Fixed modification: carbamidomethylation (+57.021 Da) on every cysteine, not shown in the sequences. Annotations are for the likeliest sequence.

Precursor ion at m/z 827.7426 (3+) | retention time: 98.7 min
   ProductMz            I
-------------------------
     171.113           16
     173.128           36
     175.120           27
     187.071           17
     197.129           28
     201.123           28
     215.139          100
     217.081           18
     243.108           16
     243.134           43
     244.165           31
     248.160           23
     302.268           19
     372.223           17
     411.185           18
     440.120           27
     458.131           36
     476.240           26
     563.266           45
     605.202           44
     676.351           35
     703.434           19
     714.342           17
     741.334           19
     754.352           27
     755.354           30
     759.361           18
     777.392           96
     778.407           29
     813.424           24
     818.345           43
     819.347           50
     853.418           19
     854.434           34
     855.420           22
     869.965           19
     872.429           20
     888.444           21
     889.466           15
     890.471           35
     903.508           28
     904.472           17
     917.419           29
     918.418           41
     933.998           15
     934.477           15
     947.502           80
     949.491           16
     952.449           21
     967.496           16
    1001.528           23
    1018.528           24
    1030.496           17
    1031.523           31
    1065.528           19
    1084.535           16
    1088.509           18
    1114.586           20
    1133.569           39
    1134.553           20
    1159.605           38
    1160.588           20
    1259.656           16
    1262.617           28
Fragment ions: y4 = 476.240, y5 +S = 563.266, y6 +L = 676.351, y7 +T = 777.392, y8 +L = 890.471, y9 +G = 947.502, y10 +A = 1018.528, y11 +D = 1133.569, y12 +E = 1262.617, y10-NH3 = 1001.528, b8-H2O = 759.361, b9-H2O = 872.429, b11-H2O = 1088.509
Candidates:
  TTTSESGLLSELEDAGLTLSEAEK (90%)
PTMs: none
Elemental formula: C103H173N25O45
Calculated mass: 2480.2017 Da
Mass error: +1.7 ppm
Bond coverage: 9 of 23
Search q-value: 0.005
Neutral mass: 2480.206 Da
Peptide ends: one end was not made by the enzyme
Residues whose order the peaks leave open: T1-L12, E21-K24

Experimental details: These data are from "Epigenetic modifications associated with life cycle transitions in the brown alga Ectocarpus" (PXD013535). The sample was obtained from Ectocarpus siliculosus. Recorded for this sample: strain: Ec32; material: histones from isolated nuclei; extract: acid-extracted histones, SDS-PAGE gel band, protease digest. The protease here was trypsin. The measurements used Q Exactive HF-X as the mass spectrometer and HCD for fragmentation.